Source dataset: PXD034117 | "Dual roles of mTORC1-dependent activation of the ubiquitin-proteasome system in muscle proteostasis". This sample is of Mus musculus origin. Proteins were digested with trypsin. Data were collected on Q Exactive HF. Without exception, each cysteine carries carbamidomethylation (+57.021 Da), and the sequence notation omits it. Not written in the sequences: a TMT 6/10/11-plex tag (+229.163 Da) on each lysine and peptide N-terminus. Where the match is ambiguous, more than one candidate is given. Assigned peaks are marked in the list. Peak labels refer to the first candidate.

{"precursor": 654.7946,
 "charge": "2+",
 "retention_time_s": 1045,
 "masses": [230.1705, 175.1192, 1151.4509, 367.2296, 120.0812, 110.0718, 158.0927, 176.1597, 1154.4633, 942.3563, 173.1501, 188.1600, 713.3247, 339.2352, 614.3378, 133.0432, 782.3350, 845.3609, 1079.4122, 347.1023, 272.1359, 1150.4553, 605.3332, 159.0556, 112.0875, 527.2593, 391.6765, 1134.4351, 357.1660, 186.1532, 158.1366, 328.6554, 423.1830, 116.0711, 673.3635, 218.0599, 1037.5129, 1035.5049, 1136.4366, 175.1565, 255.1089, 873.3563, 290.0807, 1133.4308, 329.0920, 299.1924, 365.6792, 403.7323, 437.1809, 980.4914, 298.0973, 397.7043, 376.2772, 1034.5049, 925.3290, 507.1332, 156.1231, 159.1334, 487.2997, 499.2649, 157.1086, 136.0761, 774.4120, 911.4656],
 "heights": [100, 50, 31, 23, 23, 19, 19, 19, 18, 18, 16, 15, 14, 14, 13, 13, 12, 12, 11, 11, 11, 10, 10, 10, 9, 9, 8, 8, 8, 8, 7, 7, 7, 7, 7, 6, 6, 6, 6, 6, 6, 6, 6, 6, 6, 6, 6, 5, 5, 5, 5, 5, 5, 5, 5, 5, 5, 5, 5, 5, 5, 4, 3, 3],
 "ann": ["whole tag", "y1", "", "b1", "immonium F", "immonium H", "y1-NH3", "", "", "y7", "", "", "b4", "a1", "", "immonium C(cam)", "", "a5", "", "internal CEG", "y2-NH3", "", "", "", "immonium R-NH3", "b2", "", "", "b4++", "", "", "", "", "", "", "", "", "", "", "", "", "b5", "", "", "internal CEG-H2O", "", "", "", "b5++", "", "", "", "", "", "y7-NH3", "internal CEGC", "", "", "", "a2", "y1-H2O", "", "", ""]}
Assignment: HCEGCFNR, 0.98
PTMs: only the fixed ones; Elemental formula: C50[13C]4H82N17[15N]O16S2; Monoisotopic mass: 1307.5702 Da; Intensity explained: 53%; Bonds covered: 5 of 7; Source protein: F-box only protein 40 (Fbxo40, P62932)